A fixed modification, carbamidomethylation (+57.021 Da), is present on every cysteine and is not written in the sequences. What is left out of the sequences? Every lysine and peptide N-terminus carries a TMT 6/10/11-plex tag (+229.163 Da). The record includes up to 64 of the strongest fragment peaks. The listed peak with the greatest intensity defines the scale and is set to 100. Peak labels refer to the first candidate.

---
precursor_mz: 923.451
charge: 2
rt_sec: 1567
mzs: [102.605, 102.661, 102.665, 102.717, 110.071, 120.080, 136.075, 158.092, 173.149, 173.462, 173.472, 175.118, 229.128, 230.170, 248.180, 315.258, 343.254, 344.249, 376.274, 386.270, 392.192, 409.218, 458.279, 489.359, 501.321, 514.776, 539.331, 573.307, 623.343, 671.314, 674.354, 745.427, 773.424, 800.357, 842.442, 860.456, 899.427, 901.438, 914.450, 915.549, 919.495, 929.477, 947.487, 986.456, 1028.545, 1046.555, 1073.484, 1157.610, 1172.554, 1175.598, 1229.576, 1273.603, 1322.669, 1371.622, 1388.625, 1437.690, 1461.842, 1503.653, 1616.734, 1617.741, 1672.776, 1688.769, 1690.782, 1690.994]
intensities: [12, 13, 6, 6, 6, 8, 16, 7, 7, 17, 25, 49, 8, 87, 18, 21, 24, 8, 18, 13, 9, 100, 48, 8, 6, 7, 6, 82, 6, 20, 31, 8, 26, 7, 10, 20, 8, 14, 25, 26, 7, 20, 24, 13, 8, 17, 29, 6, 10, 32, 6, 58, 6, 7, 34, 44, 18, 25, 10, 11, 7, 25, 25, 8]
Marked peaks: imm F at 120.080; imm Y at 136.075; y1-NH3 at 158.092; y1 at 175.118; y2-NH3 at 229.128; intact tag at 230.170; a1 at 315.258; b1 at 343.254; y3-NH3 at 392.192; y3 at 409.218; b2 at 458.279; b3 at 573.307; y5 at 671.314; b4 at 674.354; a5 at 745.427; b5 at 773.424; y6 at 800.357; b6-H2O at 842.442; b6 at 860.456; y7 at 899.427; p-H2O++ at 914.450; a7 at 919.495; b7-H2O at 929.477; b7 at 947.487; y8 at 986.456; b8-H2O at 1028.545; b8 at 1046.555; y9 at 1073.484; y10 at 1172.554; b9 at 1175.598; y11 at 1273.603; b10 at 1322.669; y12 at 1388.625; b11 at 1437.690; y13 at 1503.653
Top candidate: LDDTVSSVEFDYAR
ID confidence: 0.99
Modified residues: only the fixed ones
Molecular formula: C78[13C]4H125N18[15N]O29
Monoisotopic mass: 1844.8995 Da
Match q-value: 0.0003
Organism: Chaetomium thermophilum
Measured neutral mass: 1844.887 Da
Residues the ladder does not order: Y12-A13

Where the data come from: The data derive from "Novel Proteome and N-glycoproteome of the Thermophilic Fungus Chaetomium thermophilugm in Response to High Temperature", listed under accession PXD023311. Biological source: Thermochaetoides thermophila. The sample: strain: CGMCC 3.17990; material: mycelium; medium: CCM medium; time: 3 days growth; temperature: 30, 50 and 55 °C mixed in one TMT set; fraction: 6. Proteolysis: trypsin. Precursors were fragmented using HCD; instrument: Q Exactive Plus.